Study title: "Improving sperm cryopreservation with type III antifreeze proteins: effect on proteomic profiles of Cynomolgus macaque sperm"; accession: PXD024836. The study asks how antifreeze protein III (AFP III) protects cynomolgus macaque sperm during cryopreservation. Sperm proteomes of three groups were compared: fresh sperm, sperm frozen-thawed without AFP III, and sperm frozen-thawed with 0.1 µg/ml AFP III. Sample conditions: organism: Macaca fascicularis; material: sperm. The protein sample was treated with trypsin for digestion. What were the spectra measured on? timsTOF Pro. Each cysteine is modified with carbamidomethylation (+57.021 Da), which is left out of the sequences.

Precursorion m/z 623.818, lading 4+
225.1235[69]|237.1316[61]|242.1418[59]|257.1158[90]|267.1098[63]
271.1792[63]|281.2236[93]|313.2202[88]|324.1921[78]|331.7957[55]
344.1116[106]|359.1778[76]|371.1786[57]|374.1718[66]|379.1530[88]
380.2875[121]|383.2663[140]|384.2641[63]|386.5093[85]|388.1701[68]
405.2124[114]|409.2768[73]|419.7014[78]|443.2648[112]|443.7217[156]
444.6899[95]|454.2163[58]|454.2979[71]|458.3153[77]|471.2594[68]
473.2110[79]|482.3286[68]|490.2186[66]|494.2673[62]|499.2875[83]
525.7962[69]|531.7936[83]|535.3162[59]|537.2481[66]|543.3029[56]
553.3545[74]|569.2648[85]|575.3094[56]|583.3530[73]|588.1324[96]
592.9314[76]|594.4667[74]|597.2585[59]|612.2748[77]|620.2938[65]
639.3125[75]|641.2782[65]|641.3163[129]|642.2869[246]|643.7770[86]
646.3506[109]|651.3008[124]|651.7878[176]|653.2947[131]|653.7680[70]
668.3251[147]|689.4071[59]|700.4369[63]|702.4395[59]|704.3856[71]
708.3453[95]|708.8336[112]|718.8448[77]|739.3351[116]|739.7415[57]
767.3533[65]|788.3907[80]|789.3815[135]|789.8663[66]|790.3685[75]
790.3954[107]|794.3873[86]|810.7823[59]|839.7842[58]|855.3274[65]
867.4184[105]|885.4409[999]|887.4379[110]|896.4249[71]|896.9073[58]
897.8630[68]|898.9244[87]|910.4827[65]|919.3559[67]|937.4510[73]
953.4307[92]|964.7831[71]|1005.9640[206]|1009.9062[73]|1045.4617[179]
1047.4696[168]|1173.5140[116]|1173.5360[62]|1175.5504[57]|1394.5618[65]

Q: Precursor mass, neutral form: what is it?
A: The expression (m/z − 1.00728) × 4 evaluates to 2491.243 Da.

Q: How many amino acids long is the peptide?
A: It contains 21 residues.

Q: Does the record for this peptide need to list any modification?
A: No, none.

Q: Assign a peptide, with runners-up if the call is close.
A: {"GLVLVAFSQYLQQCPFEEHVK": "confident, 99%"}

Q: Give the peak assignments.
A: y5 641.3163, y6 788.3907, y7 885.4409, y8 1045.4617, y9 1173.5360, y10(2+) 651.3008, y12(2+) 789.3815, y13(3+) 569.2648, y14(2+) 896.9073, y16(2+) 1005.9640, b4 383.2663, b5 482.3286, b7 700.4369, y4-H2O 494.2673, y7-H2O 867.4184, y10-H2O(2+) 642.2869, internal PFE 374.1718, internal QYL 405.2124, internal PFEEHV 739.3351

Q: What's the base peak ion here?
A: The peak at m/z 885.4409 belongs to y7, i.e. the last 7 residues (PFEEHVK), charge 1+.

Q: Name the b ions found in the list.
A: b4, b5 and b7.